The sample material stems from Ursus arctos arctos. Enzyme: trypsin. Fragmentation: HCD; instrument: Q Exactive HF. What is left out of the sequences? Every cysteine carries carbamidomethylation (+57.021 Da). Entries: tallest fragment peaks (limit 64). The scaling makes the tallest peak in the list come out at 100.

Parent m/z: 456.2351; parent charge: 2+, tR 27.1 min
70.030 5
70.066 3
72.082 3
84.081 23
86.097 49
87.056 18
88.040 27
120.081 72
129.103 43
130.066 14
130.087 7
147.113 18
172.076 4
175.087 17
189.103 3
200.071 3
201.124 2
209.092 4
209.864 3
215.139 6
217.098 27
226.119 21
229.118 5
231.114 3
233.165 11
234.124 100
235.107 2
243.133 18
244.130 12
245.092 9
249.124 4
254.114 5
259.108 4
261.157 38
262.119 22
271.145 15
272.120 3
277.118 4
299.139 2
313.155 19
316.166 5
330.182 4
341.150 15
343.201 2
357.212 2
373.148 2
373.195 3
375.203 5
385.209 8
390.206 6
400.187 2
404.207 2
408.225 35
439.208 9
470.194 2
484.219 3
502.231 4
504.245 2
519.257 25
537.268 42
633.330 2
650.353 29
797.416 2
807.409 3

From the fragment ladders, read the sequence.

Precursor m/z = 456.2351, charge = 2+, neutral mass = 910.456 Da.

The y series is read from the C-terminus and starts from water plus a proton (19.018):
y1 147.113: +128.095 = K
y2 261.157: +114.044 = N
y3 408.225: +147.068 = F
y4 537.268: +129.043 = E
y5 650.353: +113.085 = L/I
y6 797.416: +147.063 = F
Between the last y ion and the whole peptide (MH+): 114.05 = N

From the N-terminus, the b series, with one proton (1.007) as its origin:
b2 262.119: +261.112 = perhaps F + N (order unknown)
b3 375.203: +113.084 = L/I
b4 504.245: +129.042 = E
Final b -> MH+ less water: 389.21 = an open gap

The matching peptide is NFIEFNK; 910.455 Da is its calculated mass. Caveat: nothing in these steps tells L from I.

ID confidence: 99%
Fragment ions:
m/z 84.081: Imm-K-NH3
m/z 86.097: Imm-L/I
m/z 87.056: a1
m/z 120.081: Imm-F
m/z 129.103: y1-H2O
m/z 130.087: y1-NH3
m/z 147.113: y1
m/z 215.139: internal IE-CO
m/z 234.124: a2
m/z 243.133: internal IE
m/z 244.130: y2-NH3
m/z 245.092: b2-NH3
m/z 249.124: internal EF-CO
m/z 259.108: internal EF-H2O
m/z 261.157: y2
m/z 262.119: b2
m/z 277.118: internal EF
m/z 375.203: b3
m/z 390.206: y6-H2O++
m/z 408.225: y3
m/z 504.245: b4
m/z 519.257: y4-H2O
m/z 537.268: y4
m/z 633.330: y5-NH3
m/z 650.353: y5
m/z 797.416: y6